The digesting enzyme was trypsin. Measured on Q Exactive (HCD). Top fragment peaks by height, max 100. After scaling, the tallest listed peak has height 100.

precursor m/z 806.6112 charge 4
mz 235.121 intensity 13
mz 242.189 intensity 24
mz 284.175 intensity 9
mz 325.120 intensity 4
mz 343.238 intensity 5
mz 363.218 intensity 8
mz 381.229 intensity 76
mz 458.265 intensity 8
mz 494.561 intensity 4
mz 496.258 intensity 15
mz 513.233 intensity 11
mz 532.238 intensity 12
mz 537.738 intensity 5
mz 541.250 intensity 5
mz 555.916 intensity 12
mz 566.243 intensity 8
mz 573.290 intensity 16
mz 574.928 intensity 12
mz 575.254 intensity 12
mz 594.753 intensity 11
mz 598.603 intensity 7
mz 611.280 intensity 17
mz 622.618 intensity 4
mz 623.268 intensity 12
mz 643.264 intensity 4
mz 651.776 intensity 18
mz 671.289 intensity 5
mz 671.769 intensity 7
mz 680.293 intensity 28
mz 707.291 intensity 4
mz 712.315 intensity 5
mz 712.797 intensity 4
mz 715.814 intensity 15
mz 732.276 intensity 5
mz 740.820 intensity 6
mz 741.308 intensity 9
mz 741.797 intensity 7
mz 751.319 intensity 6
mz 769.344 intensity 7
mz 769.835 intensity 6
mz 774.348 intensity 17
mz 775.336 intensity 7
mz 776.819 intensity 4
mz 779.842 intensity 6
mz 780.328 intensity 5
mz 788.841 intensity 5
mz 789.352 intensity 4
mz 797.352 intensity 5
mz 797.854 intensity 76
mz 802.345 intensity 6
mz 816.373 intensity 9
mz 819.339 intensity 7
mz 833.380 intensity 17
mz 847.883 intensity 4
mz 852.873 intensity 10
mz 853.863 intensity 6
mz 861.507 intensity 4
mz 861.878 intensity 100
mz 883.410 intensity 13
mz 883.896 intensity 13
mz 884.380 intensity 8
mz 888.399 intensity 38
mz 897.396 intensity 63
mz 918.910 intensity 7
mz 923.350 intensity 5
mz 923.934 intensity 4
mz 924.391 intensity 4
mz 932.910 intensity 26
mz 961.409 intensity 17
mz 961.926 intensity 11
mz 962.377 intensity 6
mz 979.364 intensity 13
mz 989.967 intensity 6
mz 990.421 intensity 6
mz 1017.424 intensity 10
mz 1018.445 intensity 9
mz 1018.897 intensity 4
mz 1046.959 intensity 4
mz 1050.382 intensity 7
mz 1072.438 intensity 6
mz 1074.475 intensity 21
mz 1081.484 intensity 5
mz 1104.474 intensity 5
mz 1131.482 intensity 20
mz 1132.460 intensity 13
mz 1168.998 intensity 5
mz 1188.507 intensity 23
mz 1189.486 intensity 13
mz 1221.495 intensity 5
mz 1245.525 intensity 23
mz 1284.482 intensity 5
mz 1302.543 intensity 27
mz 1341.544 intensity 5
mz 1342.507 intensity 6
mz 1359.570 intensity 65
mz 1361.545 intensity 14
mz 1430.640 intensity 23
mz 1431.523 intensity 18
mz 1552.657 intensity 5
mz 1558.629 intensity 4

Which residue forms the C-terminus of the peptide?
Lysine, K.

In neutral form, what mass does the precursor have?
Multiplying (m/z − 1.00728) by 4 gives a neutral mass of 3222.416 Da.

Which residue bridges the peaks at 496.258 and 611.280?
A gap of 115.022 fits aspartate (D), residue mass 115.027.

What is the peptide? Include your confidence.
LKTDN[Deamidated]AGDQHGGGGGGGGGAGAAGGGGGGENYDDPHK, probability 0.98

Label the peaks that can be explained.
861.878 = b21^2, 381.229 = y3, 797.854 = b19^2, 1359.570 = y14, 897.396 = b22^2, 888.399 = y7, 680.293 = y14^2, 1302.543 = y13, 932.910 = b23^2, 242.189 = b2, 1188.507 = y11, 1245.525 = y12, 1074.475 = y9, 1131.482 = y10, 651.776 = y13^2, 611.280 = y5, 774.348 = y6, 833.380 = b20^2, 961.409 = b24^2, 573.290 = b5, 715.814 = y15^2, 496.258 = y4, 235.121 = int PH, 623.268 = y12^2, 532.238 = b19^3, 574.928 = b21^3, 555.916 = b20^3, 594.753 = y11^2, 513.233 = b18^3, 852.873 = b21-H2O^2, 1017.424 = y8, 816.373 = b8, 284.175 = y2, 1018.445 = b26^2, 363.218 = y3-H2O, 566.243 = y10^2, 458.265 = b4, 884.380 = y32^3, 598.603 = b22^3, 671.769 = y14-NH3^2, 769.344 = b18^2, 1342.507 = y14-NH3, 740.820 = b17^2, 779.842 = y17^2, 751.319 = y16^2, 802.345 = p-NH3^4, 712.315 = b16^2, 537.738 = y9^2, 788.841 = b19-H2O^2, 1081.484 = b10, 343.238 = b3, 671.289 = y14-H2O^2, 541.250 = b10^2, 1341.544 = y14-H2O, 924.391 = b23-NH3^2, 1558.629 = y17, 1046.959 = b27^2, 707.291 = y15-NH3^2, 789.352 = b19-NH3^2, 643.264 = y13-NH3^2

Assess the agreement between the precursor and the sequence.
The calculated m/z is 806.5969, so the error is +17.8 ppm.

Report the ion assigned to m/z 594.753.
The ion observed at m/z 594.753 is y11^2. It represents the last 11 residues (GGGENYDDPHK), charge 2+.

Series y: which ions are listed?
y2, y3, y4, y5, y6, y7, y8, y9, y10, y11, y12, y13, y14, y15, y16, y17 and y32.

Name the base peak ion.
The peak at m/z 861.878 comes from b21^2, that is, the first 21 residues (LKTDNAGDQHGGGGGGGGGAG), charge 2+.